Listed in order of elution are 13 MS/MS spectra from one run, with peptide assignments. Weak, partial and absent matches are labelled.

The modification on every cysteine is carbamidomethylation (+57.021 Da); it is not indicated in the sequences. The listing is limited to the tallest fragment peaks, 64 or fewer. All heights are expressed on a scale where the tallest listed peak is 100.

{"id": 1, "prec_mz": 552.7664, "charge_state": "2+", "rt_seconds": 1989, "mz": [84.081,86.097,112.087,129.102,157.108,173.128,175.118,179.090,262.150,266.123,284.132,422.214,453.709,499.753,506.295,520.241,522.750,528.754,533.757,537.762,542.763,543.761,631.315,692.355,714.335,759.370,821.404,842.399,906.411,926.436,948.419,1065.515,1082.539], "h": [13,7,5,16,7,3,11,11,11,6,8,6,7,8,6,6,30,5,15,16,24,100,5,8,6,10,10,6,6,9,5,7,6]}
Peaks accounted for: none
First choice: unassigned

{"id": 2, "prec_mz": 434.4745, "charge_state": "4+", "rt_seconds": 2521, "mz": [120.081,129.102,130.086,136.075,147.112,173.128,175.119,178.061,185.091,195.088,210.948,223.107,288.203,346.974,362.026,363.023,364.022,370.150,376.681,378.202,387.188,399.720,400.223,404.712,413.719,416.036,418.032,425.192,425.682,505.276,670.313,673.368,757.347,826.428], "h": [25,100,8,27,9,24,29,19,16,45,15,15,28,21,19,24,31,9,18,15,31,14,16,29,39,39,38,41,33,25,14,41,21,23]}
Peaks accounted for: none
First choice: no reliable match

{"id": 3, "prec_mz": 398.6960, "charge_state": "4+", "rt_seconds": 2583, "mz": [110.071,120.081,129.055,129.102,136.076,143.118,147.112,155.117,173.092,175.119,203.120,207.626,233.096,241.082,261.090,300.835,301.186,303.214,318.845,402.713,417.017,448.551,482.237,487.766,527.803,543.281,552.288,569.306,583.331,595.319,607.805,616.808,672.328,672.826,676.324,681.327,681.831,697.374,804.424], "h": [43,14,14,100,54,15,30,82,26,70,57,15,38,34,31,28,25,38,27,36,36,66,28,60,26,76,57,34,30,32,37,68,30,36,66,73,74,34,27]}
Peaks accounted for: 175.119 (y1); 303.214 (y2); 676.324 (y5); 804.424 (y6); 402.713 (y6++); 487.766 (y8++); 552.288 (y9++); 616.808 (y10++); 681.327 (y11++); 207.626 (y3-H2O++); 607.805 (y10-H2O++); 672.328 (y11-H2O++); 203.120 (a2); 233.096 (ME-CO internal); 261.090 (ME internal); 672.826 (y11-H2O++ iso1); 681.831 (y11++ iso1)
First choice: VMEEEGLKDEEKR [very strong]

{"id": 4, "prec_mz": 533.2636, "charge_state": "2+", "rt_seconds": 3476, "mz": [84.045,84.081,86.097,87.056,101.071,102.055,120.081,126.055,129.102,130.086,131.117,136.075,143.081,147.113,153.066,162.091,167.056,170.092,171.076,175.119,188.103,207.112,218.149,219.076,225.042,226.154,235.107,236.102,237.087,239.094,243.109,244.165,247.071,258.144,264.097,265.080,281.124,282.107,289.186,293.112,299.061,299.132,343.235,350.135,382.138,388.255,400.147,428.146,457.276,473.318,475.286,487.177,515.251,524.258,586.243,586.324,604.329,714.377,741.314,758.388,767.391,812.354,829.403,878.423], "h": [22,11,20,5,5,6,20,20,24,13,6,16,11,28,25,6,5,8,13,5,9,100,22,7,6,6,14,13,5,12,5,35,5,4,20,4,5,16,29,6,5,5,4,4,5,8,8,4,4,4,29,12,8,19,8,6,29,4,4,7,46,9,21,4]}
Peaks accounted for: 147.113 (y1); 244.165 (y2); 258.144 (b2); 129.102 (y1-H2O); 130.086 (y1-NH3); 226.154 (y2-H2O); 524.258 (p-H2O++); 84.045 (immonium E-H2O); 84.081 (immonium K-NH3); 87.056 (immonium N); 102.055 (immonium E); 120.081 (immonium F)
First choice: KEENFSSPK [strong]

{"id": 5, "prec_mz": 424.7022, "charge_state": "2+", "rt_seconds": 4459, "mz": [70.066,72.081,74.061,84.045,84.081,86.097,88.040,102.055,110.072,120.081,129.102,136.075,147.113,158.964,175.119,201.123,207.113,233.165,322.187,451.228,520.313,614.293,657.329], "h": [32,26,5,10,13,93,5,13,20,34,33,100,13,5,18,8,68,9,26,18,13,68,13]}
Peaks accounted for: none
First choice: no confident match

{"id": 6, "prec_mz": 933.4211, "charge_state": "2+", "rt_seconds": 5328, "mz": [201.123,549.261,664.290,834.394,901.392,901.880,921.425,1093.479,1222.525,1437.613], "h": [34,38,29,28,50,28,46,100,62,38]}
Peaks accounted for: 549.261 (y5); 664.290 (y6); 834.394 (y8); 921.425 (y9); 1093.479 (y11); 1222.525 (y12); 1437.613 (y14); 201.123 (b2)
First choice: LSLDSQEGDSGLDSGTER [strong]

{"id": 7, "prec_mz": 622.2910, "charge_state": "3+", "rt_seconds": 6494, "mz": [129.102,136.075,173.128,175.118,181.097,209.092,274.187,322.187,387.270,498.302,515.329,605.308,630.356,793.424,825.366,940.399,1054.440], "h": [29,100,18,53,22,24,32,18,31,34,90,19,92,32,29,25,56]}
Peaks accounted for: 175.118 (y1); 274.187 (y2); 387.270 (y3); 515.329 (y4); 630.356 (y5); 793.424 (y6); 498.302 (y4-NH3); 209.092 (b2-H2O); 825.366 (b7-H2O); 940.399 (b8-H2O); 1054.440 (b9-H2O); 136.075 (immonium Y)
First choice: EPFFHGQDNYDQLVR [strong]

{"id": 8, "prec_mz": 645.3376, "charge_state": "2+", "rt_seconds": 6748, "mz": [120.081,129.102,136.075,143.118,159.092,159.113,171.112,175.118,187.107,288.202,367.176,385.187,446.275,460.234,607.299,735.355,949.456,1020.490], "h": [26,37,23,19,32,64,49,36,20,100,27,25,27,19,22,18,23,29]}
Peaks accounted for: 175.118 (y1); 460.234 (y4); 607.299 (y5); 735.355 (y6); 949.456 (y8); 1020.490 (y9); 171.112 (b2); 143.118 (a2); 120.081 (immonium F)
First choice: VAVADVQFGPMR [very strong]

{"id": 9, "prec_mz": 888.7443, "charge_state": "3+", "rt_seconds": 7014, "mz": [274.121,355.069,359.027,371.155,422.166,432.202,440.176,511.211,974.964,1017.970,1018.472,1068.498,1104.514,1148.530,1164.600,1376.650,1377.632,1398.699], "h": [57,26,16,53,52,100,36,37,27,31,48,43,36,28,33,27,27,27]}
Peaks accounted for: 432.202 (y3); 274.121 (y4++); 1148.530 (y9); 1376.650 (y11); 1017.970 (y17++); 1068.498 (y18++); 371.155 (b4); 440.176 (b5-H2O); 511.211 (b6-H2O); 1018.472 (y17++ iso1)
First choice: (-17.03)-QSATSATSSNALWEVEVVHHDPCR [strong]

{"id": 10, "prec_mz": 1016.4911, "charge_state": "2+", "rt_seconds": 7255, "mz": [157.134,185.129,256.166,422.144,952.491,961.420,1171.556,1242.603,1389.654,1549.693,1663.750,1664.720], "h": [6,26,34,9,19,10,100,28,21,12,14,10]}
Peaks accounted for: 961.420 (y9); 1171.556 (y11); 1242.603 (y12); 1389.654 (y13); 1549.693 (y14); 1663.750 (y15); 185.129 (b2); 256.166 (b3); 157.134 (a2)
First choice: ALALNCFAPINDQEGAEAK [strong]

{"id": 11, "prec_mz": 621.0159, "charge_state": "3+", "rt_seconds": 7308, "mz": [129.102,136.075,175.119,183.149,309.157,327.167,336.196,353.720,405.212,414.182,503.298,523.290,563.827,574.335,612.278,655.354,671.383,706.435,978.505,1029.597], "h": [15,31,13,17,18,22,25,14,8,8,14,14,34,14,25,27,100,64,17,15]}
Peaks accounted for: 175.119 (y1); 503.298 (y4); 574.335 (y5); 671.383 (y6); 336.196 (y6++); 405.212 (b3); 655.354 (b5); 978.505 (b8); 136.075 (immonium Y)
First choice: QYLHLPPEIVPASLQR [strong]

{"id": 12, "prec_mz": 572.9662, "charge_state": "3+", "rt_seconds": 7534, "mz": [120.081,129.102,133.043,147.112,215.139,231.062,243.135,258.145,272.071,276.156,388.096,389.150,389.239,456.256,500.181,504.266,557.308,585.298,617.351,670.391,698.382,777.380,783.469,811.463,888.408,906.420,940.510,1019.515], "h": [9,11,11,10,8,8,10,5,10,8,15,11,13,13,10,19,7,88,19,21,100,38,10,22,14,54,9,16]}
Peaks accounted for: 147.112 (y1); 276.156 (y2); 389.239 (y3); 504.266 (y4); 617.351 (y5); 777.380 (y6); 906.420 (y7); 1019.515 (y8); 456.256 (b4); 585.298 (b5); 698.382 (b6); 811.463 (b7); 940.510 (b8); 129.102 (y1-H2O); 258.145 (y2-H2O); 888.408 (y7-H2O); 670.391 (a6); 783.469 (a7); 215.139 (EL-CO internal); 243.135 (EL internal); 389.150 (CLD internal); 133.043 (immonium C(cam))
First choice: RAVEELLECLDLEK [very strong]

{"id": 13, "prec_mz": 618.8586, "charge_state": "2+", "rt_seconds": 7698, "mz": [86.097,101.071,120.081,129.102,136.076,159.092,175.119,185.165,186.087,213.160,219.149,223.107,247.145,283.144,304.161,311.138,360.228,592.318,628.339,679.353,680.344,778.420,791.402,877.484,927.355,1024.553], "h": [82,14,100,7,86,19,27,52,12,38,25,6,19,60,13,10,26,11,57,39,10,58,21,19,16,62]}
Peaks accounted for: 175.119 (y1); 592.318 (y5); 679.353 (y6); 778.420 (y7); 877.484 (y8); 1024.553 (y9); 213.160 (b2); 360.228 (b3); 185.165 (a2); 219.149 (VF-CO internal); 247.145 (VF internal); 86.097 (immonium L/I); 120.081 (immonium F)
First choice: IVFVVSFVGNR [very strong]

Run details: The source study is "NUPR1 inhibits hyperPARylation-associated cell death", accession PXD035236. The specimen is from Homo sapiens. Sample details: strain: MiaPaCa-2; material: cell lysate immunoprecipitate; genotype: Flag-NUPR1 overexpression; treatment: control (complete DMEM); time: 24 h; extract: anti-Flag immunoprecipitation. Protease: trypsin. For these measurements the instrument was Q Exactive Plus and fragmentation was done by HCD.